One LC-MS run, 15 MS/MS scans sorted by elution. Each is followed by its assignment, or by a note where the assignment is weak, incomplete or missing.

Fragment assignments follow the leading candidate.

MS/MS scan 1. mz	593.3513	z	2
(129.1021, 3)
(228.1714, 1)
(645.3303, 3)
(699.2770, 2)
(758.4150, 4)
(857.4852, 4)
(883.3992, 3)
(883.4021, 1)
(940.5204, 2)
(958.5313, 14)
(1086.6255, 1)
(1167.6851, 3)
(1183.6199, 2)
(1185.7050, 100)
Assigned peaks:
- y6+, 645.3303
- y7+, 758.4150
- y8+, 857.4852
- y9+, 958.5313
- y10+, 1086.6255
- b2+, 228.1714
- y1-H2O+, 129.1021
- y9-H2O+, 940.5204
Candidate peptides: {"VKTVLNQQAGK": "99%"}
Order taken from the database: N6-K11

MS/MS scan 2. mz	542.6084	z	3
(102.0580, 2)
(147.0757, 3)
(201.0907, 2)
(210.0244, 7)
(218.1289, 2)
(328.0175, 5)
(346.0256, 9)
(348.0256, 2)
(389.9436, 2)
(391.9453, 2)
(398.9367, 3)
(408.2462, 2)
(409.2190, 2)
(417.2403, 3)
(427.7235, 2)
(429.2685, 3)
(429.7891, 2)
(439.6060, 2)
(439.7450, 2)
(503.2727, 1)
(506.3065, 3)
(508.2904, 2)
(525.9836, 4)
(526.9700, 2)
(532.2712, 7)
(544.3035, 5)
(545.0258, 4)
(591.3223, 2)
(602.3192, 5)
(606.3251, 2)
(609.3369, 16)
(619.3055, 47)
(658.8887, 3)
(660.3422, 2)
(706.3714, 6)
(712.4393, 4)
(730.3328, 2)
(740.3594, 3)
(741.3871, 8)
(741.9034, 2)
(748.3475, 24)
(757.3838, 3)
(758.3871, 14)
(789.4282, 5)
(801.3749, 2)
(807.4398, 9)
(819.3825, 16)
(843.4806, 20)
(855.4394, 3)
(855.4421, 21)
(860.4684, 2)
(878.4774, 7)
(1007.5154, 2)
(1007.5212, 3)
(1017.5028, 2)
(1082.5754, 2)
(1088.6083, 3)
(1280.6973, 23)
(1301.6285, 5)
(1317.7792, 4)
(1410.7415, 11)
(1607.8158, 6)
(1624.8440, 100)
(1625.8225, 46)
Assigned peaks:
- y4+, 417.2403
- y5+, 532.2712
- y6+, 619.3055
- y7+, 748.3475
- y8+, 819.3825
- y10+, 1017.5028
- b4+, 409.2190
- b5+, 508.2904
- b6+, 609.3369
- b8+, 807.4398
- b9+, 878.4774
- b9++, 439.7450
- b10+, 1007.5154
- b15++, 740.3594
- y7-H2O+, 730.3328
- y8-H2O+, 801.3749
- b6-H2O+, 591.3223
- b8-H2O+, 789.4282
- b9-H2O+, 860.4684
- parent+, 1625.8225
Candidate peptides: {"GTLHVTPTAESDAQAK": "99%"}
Order taken from the database: G1-H4, P7-T8, A13-A15

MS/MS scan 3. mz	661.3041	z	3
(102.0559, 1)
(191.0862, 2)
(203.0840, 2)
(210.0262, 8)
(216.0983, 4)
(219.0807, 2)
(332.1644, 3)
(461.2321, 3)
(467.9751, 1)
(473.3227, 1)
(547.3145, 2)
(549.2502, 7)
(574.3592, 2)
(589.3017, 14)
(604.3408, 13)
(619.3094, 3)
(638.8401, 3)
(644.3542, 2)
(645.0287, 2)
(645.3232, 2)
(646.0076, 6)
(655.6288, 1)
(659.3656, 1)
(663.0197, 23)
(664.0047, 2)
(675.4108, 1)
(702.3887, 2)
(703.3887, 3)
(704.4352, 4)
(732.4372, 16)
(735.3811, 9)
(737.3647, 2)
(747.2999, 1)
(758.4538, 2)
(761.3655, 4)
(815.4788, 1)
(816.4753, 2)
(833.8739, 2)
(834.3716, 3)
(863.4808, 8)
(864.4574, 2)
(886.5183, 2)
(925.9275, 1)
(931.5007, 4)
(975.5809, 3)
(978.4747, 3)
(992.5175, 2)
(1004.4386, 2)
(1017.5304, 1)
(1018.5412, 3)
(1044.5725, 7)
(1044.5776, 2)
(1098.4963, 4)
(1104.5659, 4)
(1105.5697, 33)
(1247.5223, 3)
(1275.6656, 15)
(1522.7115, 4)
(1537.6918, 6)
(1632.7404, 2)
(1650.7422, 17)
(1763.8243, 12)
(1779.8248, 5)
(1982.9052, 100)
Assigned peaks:
- y4+, 473.3227
- y5+, 574.3592
- y6+, 675.4108
- y7+, 732.4372
- y8+, 863.4808
- y9+, 992.5175
- y14++, 761.3655
- y15+, 1650.7422
- y16+, 1763.8243
- b2+, 219.0807
- b3+, 332.1644
- b7+, 747.2999
- y15-H2O+, 1632.7404
- a2+, 191.0862
- parent-NH3+++, 655.6288
- immonium E, 102.0559
Candidate peptides: {"M[+15.9949]ALEGNDENEMGTTAVRK": "55%", "M[+15.9949]ALEGNDENEMGTTAVKR": "35%"}
Another sequence also explains some of the peaks.
Another precursor seems to contribute: SQSSDLIQSAQR (2+), giving b2+ 216.0983, y6+ 702.3887, y7+ 815.4788, y9+ 1017.5304, y10+ 1104.5659

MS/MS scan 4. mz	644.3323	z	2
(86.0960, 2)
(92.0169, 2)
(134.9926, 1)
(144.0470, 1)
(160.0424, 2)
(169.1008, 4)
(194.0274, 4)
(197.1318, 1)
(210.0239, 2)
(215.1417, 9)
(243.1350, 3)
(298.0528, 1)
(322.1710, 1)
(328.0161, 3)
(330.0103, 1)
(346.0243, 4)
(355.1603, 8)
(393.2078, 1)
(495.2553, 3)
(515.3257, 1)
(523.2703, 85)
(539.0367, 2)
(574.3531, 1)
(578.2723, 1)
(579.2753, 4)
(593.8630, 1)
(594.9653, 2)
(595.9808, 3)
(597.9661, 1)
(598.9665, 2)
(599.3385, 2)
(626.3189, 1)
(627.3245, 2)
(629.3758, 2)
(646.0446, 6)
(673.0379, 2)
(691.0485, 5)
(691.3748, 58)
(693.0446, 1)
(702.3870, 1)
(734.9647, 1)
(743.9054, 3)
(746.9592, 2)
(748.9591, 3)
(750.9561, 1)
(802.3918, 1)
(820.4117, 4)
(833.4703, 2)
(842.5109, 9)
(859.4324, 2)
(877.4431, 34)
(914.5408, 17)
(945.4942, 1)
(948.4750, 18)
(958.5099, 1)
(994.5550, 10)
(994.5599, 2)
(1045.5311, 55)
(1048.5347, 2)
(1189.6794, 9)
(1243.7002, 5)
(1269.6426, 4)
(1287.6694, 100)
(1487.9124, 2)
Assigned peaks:
- y5+, 495.2553
- y7+, 691.3748
- y8+, 820.4117
- y9+, 877.4431
- y10+, 948.4750
- y11+, 1045.5311
- y11++, 523.2703
- b2+, 243.1350
- y9-H2O+, 859.4324
- b3-H2O+, 322.1710
- b4-H2O+, 393.2078
- b6-H2O+, 579.2753
- a2+, 215.1417
- PAGE internal, 355.1603
- immonium L/I, 86.0960
Candidate peptides: {"ELPAGEPVGYGAK": "99%"}
Order taken from the database: E1-L2, P7-V8, G9-K13

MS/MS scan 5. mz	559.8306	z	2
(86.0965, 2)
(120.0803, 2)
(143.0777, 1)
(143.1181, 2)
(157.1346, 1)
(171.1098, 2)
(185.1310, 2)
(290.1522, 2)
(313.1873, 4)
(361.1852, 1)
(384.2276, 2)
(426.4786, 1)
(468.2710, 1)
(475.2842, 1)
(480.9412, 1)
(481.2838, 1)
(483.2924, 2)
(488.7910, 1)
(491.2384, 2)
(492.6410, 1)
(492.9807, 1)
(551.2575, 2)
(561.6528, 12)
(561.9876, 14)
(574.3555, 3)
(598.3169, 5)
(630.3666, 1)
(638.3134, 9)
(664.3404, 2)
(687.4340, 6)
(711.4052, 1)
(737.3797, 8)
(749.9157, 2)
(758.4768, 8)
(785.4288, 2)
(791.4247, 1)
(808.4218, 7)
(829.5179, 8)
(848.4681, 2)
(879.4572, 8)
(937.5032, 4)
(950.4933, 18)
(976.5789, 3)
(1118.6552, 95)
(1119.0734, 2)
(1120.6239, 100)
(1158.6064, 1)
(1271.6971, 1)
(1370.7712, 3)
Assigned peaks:
- y4+, 475.2842
- y5+, 574.3555
- y6+, 687.4340
- y7+, 758.4768
- y8+, 829.5179
- y9+, 976.5789
- y9++, 488.7910
- b3+, 290.1522
- b4+, 361.1852
- parent+, 1118.6552
- immonium L/I, 86.0965
- immonium F, 120.0803
Candidate peptides: {"AAFAAIVEKAK": "90%"}
Order taken from the database: E8-K11

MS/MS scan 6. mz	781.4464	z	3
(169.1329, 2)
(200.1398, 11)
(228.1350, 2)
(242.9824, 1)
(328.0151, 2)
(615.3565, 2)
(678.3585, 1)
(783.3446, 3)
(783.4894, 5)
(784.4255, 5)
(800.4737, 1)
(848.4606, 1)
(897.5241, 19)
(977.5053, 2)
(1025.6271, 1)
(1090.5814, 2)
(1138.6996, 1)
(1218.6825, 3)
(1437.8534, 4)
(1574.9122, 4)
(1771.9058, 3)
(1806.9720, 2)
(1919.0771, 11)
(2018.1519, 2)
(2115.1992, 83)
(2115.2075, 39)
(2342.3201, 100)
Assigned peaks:
- y6+, 615.3565
- y8+, 800.4737
- y9+, 897.5241
- y10+, 1025.6271
- y11+, 1138.6996
- y14+, 1437.8534
- y15+, 1574.9122
- y19+, 1919.0771
- y20+, 2018.1519
- y21+, 2115.1992
- b2+, 228.1350
- a2+, 200.1398
- parent+, 2342.3201
Candidate peptides: {"NIPVGSTVHGIELKPGKGAQIAR": "90%"}
Order taken from the database: N1-I2, G5-V8, G10-E12, G16-K17, G18-R23

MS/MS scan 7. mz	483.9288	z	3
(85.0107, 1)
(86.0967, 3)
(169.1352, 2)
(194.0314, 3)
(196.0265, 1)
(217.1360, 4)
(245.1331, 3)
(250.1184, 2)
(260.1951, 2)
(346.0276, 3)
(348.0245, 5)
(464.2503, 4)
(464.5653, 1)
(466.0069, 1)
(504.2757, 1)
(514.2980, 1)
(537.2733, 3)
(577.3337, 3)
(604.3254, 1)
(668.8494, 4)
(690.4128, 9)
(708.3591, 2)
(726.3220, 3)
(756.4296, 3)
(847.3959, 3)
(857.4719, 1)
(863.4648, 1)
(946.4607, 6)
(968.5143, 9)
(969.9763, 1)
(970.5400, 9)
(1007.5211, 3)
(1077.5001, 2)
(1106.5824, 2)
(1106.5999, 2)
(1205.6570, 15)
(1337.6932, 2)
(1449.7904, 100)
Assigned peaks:
- y2+, 260.1951
- y8+, 1007.5211
- y9+, 1106.5824
- y10+, 1205.6570
- y11++, 668.8494
- b2+, 245.1331
- a2+, 217.1360
- immonium L/I, 86.0967
Candidate peptides: {"LMVVSERYPDLK": "90%"}
Order taken from the database: S5-D10, L11-K12

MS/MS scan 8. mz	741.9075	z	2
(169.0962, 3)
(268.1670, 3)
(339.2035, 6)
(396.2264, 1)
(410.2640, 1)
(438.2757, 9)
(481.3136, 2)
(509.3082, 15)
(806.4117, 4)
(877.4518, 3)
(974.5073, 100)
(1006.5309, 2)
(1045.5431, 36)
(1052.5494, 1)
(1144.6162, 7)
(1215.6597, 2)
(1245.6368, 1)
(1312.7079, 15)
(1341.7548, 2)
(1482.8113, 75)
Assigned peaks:
- y8+, 806.4117
- y9+, 877.4518
- y10+, 974.5073
- y11+, 1045.5431
- y12+, 1144.6162
- y13+, 1215.6597
- y14+, 1312.7079
- b3+, 268.1670
- b4+, 339.2035
- b5+, 438.2757
- b6+, 509.3082
- a6+, 481.3136
- parent+, 1482.8113
- PA internal, 169.0962
Candidate peptides: {"GLPAVAPAGGEAFVAR": "90%"}
Order taken from the database: G1-L2, G9-R16

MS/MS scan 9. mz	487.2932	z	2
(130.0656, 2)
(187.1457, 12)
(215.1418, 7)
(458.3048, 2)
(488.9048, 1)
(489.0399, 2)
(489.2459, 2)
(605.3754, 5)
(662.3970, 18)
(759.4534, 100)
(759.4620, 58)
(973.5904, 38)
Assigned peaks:
- y4+, 458.3048
- y5+, 605.3754
- y6+, 662.3970
- y7+, 759.4534
- b2+, 215.1418
- a2+, 187.1457
Candidate peptides: {"TIPGFALVR": "90%", "TIPGFAVIR": "5%"}
Another sequence also explains some of the peaks.
Order taken from the database: T1-I2, A6-R9

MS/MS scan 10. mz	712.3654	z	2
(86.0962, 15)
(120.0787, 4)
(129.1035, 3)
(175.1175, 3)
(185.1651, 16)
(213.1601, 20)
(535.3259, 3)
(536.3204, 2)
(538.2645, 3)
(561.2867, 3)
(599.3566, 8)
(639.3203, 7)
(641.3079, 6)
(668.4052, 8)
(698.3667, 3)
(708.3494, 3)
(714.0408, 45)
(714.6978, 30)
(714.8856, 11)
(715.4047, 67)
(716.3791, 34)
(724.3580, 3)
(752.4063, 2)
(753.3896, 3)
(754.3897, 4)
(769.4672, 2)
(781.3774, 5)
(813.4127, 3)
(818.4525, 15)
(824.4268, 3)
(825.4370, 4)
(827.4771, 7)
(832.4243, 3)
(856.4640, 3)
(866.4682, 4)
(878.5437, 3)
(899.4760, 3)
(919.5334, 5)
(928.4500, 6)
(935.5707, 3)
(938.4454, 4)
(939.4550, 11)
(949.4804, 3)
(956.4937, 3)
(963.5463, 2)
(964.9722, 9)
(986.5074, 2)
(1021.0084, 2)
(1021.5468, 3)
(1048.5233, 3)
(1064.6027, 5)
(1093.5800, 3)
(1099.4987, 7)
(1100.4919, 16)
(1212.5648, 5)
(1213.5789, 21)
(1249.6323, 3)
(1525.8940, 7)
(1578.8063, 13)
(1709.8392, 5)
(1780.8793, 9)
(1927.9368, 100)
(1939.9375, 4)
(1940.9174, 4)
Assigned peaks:
- y1+, 175.1175
- y4+, 538.2645
- y5+, 639.3203
- y6+, 752.4063
- y8+, 938.4454
- b2+, 213.1601
- b11+, 1249.6323
- a2+, 185.1651
- immonium L/I, 86.0962
Candidate peptides: {"LVLC[+57.0215]DALTYAER": "90%"}
Order taken from the database: L1-V2, L3-C4, D5-A6, Y9-E11

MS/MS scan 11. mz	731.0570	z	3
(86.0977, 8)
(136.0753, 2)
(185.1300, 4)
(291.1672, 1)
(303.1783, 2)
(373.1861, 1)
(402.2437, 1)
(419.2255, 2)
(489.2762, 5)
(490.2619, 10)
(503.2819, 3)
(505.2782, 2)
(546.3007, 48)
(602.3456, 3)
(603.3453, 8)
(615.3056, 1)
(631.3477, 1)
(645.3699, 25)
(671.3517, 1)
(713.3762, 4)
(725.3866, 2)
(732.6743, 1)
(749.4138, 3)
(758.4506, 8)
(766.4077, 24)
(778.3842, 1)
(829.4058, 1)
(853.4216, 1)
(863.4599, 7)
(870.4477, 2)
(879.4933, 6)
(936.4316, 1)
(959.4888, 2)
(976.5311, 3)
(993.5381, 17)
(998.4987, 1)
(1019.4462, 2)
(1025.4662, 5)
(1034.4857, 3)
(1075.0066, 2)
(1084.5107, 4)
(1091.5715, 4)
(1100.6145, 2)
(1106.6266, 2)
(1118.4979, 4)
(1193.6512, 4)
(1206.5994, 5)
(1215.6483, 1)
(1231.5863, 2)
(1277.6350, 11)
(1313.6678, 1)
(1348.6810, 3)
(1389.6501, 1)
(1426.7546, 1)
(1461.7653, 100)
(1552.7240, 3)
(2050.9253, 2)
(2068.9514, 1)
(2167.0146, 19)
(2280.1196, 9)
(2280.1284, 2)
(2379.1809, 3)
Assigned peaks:
- y3+, 291.1672
- y5+, 419.2255
- y6+, 490.2619
- y7+, 603.3453
- y8+, 766.4077
- y9+, 879.4933
- y10+, 993.5381
- y11+, 1106.6266
- y12+, 1193.6512
- b5+, 671.3517
- b7+, 870.4477
- b8+, 998.4987
- b12++, 713.3762
- y18-NH3++, 959.4888
- b7-NH3+, 853.4216
- parent-NH3+++, 725.3866
- immonium L/I, 86.0977
- immonium Y, 136.0753
Candidate peptides: {"QKWIDQAQSLNLYIAGASGK": "99%"}
Order taken from the database: Q1-D5, Q6-A7, G16-A17, S18-K20
Another precursor seems to contribute: LAADDLNFVLQDK (2+), giving b2+ 185.1300, y4+ 503.2819, y6+ 749.4138, y7+ 863.4599, y9+ 1091.5715, y10+ 1206.5994, y11+ 1277.6350, y12+ 1348.6810

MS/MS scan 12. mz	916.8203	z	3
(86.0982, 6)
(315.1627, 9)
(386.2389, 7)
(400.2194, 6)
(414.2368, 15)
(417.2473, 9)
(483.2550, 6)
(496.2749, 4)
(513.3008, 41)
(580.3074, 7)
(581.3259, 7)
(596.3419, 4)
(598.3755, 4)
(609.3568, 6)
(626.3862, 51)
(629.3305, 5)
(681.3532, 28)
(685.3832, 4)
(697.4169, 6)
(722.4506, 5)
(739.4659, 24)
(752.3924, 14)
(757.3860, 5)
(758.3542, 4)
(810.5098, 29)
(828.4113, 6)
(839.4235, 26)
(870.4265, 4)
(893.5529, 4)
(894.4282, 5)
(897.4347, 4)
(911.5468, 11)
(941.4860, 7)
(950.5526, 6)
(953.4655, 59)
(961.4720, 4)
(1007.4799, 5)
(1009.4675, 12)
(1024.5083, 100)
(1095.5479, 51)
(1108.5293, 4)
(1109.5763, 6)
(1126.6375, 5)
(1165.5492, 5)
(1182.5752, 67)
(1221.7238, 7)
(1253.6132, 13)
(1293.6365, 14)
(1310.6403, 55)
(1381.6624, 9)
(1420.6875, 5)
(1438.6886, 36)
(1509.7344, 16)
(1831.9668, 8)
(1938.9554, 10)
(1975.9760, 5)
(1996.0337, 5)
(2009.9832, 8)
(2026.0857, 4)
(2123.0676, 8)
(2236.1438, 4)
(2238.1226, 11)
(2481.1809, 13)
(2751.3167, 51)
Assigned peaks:
- y4+, 417.2473
- y5+, 580.3074
- y6+, 681.3532
- y7+, 752.3924
- y8+, 839.4235
- y9+, 953.4655
- y10+, 1024.5083
- y11+, 1095.5479
- y12+, 1182.5752
- y13+, 1253.6132
- y14+, 1310.6403
- y15+, 1381.6624
- y16+, 1438.6886
- y17+, 1509.7344
- y22+, 1938.9554
- y23+, 2009.9832
- y24+, 2123.0676
- y25+, 2236.1438
- b3+, 315.1627
- b4+, 414.2368
- b5+, 513.3008
- b6+, 626.3862
- b7+, 739.4659
- b8+, 810.5098
- b9+, 911.5468
- b12+, 1126.6375
- y4-NH3+, 400.2194
- y10-NH3+, 1007.4799
- y12-NH3+, 1165.5492
- y16-H2O+, 1420.6875
- y22-NH3++, 961.4720
- y25-H2O++, 1109.5763
- b5-NH3+, 496.2749
- b6-NH3+, 609.3568
- b7-NH3+, 722.4506
- b9-H2O+, 893.5529
- b10-H2O+, 950.5526
- b13-H2O+, 1221.7238
- a4+, 386.2389
- immonium L/I, 86.0982
Candidate peptides: {"LSNVVILATGGTIAGAGASAANSATYQAAK": "99%"}
Order taken from the database: L1-N3, G10-T12, Q27-K30

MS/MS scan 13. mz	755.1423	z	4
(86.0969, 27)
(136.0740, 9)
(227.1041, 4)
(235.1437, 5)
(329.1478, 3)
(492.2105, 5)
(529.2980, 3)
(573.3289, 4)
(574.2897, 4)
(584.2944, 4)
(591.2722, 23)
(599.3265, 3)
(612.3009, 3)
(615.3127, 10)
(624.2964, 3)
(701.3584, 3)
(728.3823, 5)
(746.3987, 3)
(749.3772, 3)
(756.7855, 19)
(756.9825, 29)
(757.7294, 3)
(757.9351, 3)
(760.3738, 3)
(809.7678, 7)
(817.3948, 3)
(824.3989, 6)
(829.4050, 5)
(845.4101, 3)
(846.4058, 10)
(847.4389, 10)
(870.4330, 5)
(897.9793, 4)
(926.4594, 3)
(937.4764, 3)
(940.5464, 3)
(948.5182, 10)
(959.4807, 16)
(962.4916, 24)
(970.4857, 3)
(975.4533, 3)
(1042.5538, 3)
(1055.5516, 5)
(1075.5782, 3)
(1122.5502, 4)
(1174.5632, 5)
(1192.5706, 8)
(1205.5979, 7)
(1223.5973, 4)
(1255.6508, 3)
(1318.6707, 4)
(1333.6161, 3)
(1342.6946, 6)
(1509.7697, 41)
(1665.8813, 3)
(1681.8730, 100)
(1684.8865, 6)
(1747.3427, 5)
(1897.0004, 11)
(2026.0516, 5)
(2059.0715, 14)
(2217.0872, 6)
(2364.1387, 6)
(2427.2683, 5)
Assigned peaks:
- y7+, 870.4330
- y9+, 1055.5516
- y11+, 1255.6508
- y12+, 1342.6946
- y13++, 728.3823
- y15+, 1681.8730
- y16++, 897.9793
- y17++, 948.5182
- y18+, 2059.0715
- y22+, 2427.2683
- y22+++, 809.7678
- b4+, 492.2105
- b5+, 591.2722
- b8+, 846.4058
- b9+, 959.4807
- b10+, 1122.5502
- b11+, 1223.5973
- b11-H2O+, 1205.5979
- b12-H2O+, 1318.6707
- a2+, 235.1437
- PE internal, 227.1041
- VND internal, 329.1478
- immonium L/I, 86.0969
- immonium Y, 136.0740
Candidate peptides: {"YVNDVPTGIYTIPEISSIGKNEHELTK": "90%"}
Order taken from the database: Y1-D4, P6-G8, P13-E14, S17-I18, G19-K20, N21-K27

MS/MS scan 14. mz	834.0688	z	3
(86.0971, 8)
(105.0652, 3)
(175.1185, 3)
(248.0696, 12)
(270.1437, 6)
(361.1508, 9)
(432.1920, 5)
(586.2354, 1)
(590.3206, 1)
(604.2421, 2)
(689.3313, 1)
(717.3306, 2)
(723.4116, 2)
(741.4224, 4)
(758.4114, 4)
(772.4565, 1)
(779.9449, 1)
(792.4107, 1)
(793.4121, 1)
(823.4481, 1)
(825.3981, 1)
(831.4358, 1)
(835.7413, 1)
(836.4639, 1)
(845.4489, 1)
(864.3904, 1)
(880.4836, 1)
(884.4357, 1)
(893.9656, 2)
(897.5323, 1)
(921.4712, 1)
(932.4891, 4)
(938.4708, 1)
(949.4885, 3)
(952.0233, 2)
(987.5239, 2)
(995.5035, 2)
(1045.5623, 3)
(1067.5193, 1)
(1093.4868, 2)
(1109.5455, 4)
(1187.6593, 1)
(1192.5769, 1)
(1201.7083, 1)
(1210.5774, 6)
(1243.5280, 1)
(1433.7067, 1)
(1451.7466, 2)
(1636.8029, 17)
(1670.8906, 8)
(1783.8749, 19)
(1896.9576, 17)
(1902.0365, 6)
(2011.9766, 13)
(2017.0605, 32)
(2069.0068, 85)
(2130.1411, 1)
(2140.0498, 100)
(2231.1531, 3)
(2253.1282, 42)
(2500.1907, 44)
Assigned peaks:
- y1+, 175.1185
- y7+, 741.4224
- y8+, 897.5323
- y14+, 1636.8029
- y15+, 1783.8749
- y16+, 1896.9576
- y17+, 2011.9766
- y18+, 2069.0068
- y19+, 2140.0498
- y20+, 2253.1282
- b2+, 248.0696
- b3+, 361.1508
- b4+, 432.1920
- b6+, 604.2421
- b7+, 717.3306
- b8+, 864.3904
- y7-H2O+, 723.4116
- y12-NH3+, 1433.7067
- b6-H2O+, 586.2354
- a7+, 689.3313
- parent+, 2500.1907
- immonium L/I, 86.0971
Candidate peptides: {"SC[+57.0215]LAGDIFGEYQFDRPLAIGDR": "90%"}
Order taken from the database: S1-C2, G9-D14, P16-D21

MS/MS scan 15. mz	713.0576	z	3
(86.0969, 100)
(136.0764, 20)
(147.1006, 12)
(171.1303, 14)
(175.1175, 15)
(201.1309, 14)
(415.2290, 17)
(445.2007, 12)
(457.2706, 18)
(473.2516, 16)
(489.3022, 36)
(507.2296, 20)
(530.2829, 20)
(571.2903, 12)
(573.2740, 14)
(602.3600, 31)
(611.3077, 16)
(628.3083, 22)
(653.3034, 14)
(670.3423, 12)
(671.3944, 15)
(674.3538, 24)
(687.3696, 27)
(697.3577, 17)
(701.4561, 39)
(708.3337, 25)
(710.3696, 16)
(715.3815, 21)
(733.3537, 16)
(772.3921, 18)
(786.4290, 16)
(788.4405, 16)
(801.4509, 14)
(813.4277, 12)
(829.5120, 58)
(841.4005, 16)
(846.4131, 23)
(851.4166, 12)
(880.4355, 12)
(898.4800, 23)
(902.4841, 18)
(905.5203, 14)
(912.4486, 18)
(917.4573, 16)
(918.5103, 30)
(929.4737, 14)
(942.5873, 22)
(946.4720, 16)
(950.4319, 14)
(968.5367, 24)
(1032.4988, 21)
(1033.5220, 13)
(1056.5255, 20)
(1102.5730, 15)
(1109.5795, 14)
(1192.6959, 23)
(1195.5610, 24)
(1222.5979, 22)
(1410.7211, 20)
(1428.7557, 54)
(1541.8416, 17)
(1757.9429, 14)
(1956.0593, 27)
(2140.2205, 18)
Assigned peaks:
- y5+, 489.3022
- y7+, 701.4561
- y8+, 829.5120
- y9+, 942.5873
- y11+, 1192.6959
- b8+, 846.4131
- b10+, 1032.4988
- b11+, 1195.5610
- immonium L/I, 86.0969
- immonium Y, 136.0764
Candidate peptides: {"GKTEMDALVSYLQVLGTAIK": "90%"}
Order taken from the database: G1-L8, V14-L15, G16-K20

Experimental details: The analysed material came from Pseudomonas fluorescens. Sample details: material: cells; medium: BHI broth; time: 24 h growth; extract: whole-cell lysate, tryptic digest. Enzymatic digestion was performed using trypsin. Analysis was carried out on TripleTOF 6600.